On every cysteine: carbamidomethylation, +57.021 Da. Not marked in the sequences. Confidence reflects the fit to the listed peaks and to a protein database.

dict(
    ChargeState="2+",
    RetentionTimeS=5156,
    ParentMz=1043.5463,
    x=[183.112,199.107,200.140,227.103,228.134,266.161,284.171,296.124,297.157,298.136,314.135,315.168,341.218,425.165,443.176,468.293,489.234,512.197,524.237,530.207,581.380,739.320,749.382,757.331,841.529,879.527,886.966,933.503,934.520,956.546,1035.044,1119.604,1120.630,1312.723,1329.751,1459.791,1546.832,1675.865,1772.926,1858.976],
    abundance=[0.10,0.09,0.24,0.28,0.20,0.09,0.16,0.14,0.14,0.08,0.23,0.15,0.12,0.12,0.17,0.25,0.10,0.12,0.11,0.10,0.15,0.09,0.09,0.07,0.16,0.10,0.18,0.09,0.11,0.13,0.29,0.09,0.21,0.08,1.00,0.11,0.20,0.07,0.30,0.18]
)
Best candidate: QVSPESEPIYDFIIALHK - very high
Calculated monoisotopic mass: 2085.0783 Da
Error: -0.1 ppm
Share of listed intensity explained: 71%
Bond coverage: 9 of 17
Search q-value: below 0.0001
Protein: Dipeptidyl peptidase 3 (SMACR_04358, A0A8S9A2N1)
Residues: 118-135
Precursor neutral mass: 2085.078 Da
Stretches of unproven order: Q1-V2, P4-E7, P8-I9, F12-I13, A15-L16, H17-K18
Annotated peaks: 284.171 is y2+; 468.293 is y4+; 581.380 is y5+; 841.529 is y7+; 956.546 is y8+; 1119.604 is y9+; 1329.751 is y11+; 1858.976 is y16+; 228.134 is b2+; 315.168 is b3+; 757.331 is b7+; 266.161 is y2-H2O+; 1312.723 is y11-NH3+; 297.157 is b3-H2O+; 298.136 is b3-NH3+; 524.237 is b5-NH3+; 739.320 is b7-H2O+; 200.140 is a2+; 1035.044 is prec-NH3++; 199.107 is int(PE-CO); 227.103 is int(PE); 296.124 is int(SPE-H2O); 314.135 is int(SPE); 443.176 is int(PESE); 489.234 is int(PIYD); 749.382 is int(PIYDFI)

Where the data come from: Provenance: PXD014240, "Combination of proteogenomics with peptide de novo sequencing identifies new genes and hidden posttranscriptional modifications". Sample origin: Sordaria macrospora. Proteolysis: trypsin.